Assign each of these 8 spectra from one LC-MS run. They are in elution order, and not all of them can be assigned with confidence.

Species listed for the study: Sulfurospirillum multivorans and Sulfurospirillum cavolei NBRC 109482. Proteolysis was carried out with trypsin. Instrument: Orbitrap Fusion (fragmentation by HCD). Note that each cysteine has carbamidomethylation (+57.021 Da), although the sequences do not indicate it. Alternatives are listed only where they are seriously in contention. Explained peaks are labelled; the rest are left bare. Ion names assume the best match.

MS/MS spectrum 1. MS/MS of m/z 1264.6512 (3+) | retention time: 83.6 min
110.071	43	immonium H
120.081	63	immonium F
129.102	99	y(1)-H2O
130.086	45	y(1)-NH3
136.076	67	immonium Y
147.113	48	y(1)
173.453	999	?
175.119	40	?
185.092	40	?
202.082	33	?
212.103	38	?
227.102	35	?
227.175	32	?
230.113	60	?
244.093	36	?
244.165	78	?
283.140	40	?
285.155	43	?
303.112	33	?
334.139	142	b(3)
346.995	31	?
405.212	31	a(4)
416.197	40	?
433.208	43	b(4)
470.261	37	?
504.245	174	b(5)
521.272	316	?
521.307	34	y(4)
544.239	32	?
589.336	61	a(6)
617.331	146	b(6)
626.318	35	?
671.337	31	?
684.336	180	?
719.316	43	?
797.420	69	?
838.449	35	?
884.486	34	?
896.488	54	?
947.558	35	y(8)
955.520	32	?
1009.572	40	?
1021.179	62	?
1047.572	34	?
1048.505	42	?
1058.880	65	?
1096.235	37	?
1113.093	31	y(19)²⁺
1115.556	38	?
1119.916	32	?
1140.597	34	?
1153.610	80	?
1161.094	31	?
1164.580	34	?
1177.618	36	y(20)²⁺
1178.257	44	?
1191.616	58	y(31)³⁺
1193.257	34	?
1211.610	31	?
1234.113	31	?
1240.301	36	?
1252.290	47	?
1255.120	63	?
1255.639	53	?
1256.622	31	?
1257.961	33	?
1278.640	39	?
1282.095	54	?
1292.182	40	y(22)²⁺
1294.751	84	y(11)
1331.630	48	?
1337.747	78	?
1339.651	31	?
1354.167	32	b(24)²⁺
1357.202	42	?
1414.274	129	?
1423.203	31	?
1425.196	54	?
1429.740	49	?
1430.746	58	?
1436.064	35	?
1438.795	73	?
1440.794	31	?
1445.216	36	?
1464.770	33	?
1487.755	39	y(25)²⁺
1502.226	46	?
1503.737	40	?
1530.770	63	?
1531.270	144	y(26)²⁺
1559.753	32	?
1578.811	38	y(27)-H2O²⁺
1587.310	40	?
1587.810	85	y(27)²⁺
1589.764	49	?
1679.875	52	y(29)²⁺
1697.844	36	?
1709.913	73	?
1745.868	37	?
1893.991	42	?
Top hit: AFDVALISDFETKEDLQ(deam)TYATHPIHVEVVNFIK with an M+1 precursor
ID confidence: 70%
Other possibilities: AFDVALISDFETKEDLQTYATHPIHVEVVNFIK with an M+2 precursor [20%]
Organism: Sulfurospirillum multivorans
Measured neutral mass: 3790.932 Da (M+1 peak)

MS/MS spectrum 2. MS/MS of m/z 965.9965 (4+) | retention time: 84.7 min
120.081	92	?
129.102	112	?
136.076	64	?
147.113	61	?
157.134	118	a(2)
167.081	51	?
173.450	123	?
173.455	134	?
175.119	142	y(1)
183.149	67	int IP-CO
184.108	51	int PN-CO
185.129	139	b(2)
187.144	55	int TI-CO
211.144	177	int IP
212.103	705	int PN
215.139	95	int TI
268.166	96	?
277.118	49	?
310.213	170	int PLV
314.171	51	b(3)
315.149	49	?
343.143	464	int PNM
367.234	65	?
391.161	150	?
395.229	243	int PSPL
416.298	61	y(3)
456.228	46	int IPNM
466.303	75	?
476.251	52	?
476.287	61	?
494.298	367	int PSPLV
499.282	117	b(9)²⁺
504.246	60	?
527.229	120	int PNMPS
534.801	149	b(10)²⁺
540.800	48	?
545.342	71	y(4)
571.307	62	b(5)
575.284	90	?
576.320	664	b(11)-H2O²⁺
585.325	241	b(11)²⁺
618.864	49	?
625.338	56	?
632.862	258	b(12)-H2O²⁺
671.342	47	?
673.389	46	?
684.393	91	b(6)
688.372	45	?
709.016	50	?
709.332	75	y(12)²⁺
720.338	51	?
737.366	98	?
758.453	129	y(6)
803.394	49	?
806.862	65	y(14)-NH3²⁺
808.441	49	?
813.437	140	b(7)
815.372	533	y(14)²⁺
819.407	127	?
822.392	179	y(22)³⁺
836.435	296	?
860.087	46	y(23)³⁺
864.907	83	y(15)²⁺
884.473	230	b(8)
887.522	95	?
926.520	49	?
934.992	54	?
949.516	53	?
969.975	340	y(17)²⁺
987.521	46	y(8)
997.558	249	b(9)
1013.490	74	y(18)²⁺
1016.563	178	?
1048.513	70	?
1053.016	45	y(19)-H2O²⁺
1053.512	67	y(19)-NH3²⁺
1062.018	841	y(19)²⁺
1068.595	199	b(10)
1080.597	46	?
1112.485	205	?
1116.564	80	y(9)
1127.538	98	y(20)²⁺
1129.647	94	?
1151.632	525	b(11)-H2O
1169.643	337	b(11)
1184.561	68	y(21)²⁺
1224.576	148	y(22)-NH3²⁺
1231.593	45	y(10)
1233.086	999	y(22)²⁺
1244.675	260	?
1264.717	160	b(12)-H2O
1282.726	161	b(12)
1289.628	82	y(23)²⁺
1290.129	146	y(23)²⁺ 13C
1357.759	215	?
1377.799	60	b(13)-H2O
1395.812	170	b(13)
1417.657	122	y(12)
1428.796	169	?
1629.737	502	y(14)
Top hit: ALEEKLEALATIIPNMPSPLVPDGEDENDNVELKR with an M+1 precursor
ID confidence: 99%
Organism: Sulfurospirillum multivorans
Measured neutral mass: 3859.957 Da (M+1 peak)

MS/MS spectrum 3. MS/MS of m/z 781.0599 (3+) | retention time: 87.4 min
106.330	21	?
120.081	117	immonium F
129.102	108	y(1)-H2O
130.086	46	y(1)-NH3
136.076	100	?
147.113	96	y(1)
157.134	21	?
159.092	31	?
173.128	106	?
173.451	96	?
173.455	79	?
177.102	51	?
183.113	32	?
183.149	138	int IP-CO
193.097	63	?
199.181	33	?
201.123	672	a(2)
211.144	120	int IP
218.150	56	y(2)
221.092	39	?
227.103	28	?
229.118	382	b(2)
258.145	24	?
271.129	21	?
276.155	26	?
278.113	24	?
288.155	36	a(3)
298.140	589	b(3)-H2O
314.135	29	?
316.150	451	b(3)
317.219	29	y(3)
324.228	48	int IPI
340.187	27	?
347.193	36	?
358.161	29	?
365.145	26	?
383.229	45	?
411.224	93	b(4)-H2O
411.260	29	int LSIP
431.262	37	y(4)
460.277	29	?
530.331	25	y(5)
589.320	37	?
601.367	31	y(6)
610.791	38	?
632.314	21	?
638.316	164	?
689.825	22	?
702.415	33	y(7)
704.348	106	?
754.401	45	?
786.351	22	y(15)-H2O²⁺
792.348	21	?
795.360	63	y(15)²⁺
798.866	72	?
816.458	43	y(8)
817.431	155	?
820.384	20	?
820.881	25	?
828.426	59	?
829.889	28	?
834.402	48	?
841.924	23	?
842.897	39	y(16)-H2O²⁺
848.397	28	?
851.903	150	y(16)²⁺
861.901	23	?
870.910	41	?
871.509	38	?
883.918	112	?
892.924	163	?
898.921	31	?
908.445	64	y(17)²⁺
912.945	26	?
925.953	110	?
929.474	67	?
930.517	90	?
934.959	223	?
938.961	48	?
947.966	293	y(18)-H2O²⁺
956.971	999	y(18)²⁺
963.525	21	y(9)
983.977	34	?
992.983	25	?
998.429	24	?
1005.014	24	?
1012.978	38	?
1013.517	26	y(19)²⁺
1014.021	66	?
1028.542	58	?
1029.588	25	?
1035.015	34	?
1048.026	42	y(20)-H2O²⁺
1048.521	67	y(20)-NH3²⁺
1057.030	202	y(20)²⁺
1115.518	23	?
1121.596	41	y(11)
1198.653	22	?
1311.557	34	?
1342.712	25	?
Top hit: DLSIPILSVEDGTFNTAVNVAK with a calcium ion in place of two protons (+37.947 Da) (unlocalised)
ID confidence: 90%
Organism: Sulfurospirillum multivorans
Measured neutral mass: 2340.158 Da

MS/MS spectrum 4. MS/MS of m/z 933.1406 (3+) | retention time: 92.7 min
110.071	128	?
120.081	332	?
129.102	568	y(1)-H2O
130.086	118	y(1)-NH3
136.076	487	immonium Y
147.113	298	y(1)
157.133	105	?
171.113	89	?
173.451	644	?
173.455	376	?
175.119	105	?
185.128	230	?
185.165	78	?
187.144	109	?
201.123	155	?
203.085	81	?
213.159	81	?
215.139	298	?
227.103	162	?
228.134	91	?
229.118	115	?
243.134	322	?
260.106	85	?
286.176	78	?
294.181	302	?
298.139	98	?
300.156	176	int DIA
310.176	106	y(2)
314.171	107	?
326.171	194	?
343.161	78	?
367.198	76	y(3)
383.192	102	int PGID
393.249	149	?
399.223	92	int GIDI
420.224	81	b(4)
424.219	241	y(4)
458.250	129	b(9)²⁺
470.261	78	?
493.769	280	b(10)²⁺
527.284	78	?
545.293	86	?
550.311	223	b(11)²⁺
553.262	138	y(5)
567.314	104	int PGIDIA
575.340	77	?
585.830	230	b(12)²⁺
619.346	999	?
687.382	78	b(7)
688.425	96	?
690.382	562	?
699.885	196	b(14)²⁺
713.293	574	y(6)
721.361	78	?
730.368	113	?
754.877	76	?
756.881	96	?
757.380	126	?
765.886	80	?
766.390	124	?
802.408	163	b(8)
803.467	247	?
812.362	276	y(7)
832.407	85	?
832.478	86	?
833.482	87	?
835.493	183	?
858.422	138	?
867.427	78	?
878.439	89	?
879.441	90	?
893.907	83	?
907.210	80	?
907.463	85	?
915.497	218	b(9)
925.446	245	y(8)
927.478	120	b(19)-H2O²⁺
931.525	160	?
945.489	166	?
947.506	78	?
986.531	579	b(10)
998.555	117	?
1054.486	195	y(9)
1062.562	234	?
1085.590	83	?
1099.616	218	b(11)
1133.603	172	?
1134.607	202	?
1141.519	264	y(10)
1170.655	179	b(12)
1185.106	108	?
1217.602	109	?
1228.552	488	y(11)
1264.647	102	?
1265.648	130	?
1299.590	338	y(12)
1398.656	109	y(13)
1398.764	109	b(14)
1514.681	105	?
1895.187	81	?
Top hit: AGYKPGIDIAIALDVASSELVCEGGYK with an M+1 precursor
ID confidence: 99%
Organism: Sulfurospirillum multivorans
Measured neutral mass: 2796.400 Da (M+1 peak)

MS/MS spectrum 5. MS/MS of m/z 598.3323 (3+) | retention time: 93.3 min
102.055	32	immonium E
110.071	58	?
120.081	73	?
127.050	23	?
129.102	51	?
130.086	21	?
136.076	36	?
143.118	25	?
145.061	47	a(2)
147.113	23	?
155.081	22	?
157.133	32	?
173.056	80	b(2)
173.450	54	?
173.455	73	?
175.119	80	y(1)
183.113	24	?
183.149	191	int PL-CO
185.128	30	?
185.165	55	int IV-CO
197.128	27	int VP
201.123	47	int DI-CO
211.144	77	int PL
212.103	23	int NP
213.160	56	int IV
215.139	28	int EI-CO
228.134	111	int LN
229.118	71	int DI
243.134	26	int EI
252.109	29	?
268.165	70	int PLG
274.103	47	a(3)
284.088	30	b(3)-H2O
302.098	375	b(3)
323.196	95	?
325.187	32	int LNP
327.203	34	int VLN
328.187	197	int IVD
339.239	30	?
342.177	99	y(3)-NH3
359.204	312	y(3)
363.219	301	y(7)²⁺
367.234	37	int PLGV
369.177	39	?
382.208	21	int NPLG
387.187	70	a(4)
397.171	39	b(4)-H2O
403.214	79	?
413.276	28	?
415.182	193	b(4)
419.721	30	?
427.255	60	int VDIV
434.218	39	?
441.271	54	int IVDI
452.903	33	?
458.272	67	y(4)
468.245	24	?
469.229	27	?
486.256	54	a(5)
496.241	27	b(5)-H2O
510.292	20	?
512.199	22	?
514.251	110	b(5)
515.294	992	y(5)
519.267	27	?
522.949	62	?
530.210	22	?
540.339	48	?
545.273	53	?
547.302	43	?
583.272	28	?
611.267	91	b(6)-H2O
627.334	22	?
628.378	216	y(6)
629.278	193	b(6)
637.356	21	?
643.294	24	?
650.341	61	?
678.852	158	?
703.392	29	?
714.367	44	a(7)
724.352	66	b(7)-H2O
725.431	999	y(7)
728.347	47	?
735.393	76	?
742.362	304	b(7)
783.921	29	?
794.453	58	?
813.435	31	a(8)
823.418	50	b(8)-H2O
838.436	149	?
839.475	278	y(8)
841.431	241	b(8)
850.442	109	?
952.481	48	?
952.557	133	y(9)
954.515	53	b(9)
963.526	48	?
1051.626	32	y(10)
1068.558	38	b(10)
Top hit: N(deam)GEIVDIVLNPLGVPSR
ID confidence: 99%
Precursor error: +1.1 ppm
Organism: Sulfurospirillum multivorans
Measured neutral mass: 1791.975 Da

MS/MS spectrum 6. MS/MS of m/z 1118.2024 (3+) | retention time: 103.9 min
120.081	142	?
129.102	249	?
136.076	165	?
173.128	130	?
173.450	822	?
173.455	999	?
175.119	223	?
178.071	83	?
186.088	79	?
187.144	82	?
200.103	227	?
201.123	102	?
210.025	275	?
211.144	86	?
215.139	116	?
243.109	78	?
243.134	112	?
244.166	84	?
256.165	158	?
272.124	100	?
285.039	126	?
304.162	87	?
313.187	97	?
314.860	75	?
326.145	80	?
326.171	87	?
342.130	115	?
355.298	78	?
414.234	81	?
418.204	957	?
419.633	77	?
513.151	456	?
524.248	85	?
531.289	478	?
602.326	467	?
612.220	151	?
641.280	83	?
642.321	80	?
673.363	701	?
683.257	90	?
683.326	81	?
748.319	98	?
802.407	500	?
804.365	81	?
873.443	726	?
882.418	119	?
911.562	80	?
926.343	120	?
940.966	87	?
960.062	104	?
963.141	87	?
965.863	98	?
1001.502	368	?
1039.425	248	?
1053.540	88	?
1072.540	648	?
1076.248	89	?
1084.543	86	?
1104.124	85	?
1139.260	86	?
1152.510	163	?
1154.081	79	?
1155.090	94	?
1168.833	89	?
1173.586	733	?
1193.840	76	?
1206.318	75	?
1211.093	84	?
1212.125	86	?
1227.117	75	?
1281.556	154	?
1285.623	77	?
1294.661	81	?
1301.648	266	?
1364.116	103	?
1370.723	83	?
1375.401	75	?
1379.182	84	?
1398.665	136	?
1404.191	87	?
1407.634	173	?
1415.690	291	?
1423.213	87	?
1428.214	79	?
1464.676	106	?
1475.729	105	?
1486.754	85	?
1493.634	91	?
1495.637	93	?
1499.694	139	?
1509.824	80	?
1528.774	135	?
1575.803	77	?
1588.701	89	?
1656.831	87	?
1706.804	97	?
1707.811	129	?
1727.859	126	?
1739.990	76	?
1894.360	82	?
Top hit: no reliable match
Measured neutral mass: 3351.585 Da

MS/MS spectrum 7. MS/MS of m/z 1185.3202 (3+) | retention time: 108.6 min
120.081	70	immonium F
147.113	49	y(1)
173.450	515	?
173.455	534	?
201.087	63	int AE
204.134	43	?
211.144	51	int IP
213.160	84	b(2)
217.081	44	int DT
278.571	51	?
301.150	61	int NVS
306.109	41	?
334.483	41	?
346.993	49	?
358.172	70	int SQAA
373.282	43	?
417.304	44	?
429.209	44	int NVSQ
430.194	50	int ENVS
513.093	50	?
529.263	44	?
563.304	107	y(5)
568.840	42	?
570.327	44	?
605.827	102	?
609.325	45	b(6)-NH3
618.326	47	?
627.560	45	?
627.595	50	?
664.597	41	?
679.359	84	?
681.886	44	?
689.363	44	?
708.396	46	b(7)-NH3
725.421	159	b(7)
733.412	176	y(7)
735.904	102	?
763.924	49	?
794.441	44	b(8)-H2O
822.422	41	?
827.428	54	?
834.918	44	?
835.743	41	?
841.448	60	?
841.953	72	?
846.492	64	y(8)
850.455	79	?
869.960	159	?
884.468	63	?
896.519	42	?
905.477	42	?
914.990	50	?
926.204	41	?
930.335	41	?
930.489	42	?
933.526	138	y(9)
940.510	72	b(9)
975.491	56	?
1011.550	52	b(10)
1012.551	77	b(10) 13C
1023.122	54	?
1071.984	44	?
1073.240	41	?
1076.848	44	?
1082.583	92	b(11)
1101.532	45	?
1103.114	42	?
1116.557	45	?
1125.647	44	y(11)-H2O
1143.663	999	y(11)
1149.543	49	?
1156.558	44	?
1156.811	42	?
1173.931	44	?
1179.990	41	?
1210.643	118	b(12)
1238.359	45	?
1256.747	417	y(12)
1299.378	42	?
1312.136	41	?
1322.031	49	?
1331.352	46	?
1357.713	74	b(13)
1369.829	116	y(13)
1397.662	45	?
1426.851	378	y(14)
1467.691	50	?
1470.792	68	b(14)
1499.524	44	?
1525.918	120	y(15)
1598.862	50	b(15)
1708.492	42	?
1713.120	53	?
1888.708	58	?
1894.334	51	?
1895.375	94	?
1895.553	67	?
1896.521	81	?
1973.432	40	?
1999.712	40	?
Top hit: LVLGENVSQAAQFIQTGAAEVGIIPLSLGISDTLK with an M+1 precursor
ID confidence: 95%
Organism: Sulfurospirillum multivorans
Measured neutral mass: 3552.939 Da (M+1 peak)

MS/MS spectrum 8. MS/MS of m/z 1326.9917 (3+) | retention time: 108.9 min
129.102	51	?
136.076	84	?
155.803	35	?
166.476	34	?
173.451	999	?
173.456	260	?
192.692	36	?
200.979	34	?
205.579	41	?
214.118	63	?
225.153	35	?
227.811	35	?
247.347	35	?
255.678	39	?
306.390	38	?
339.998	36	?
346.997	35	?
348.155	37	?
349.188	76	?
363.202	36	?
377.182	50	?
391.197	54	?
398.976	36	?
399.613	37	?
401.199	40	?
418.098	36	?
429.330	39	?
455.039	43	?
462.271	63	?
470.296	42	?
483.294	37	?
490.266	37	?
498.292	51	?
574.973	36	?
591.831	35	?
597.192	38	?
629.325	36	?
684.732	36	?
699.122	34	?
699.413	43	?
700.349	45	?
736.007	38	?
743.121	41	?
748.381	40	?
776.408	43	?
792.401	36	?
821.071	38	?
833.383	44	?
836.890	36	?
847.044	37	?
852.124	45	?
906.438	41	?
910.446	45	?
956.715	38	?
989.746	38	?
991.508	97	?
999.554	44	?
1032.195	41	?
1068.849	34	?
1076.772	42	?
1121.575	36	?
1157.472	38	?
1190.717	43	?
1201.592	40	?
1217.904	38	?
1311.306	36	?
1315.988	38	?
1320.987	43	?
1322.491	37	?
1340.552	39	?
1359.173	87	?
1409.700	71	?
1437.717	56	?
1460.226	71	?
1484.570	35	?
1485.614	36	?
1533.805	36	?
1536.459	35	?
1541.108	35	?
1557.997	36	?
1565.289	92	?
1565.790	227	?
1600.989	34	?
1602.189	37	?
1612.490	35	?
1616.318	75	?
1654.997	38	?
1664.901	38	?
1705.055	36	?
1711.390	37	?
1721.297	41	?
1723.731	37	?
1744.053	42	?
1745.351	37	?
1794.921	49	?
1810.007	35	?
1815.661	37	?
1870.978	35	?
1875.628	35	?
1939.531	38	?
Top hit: unassigned
Measured neutral mass: 3977.953 Da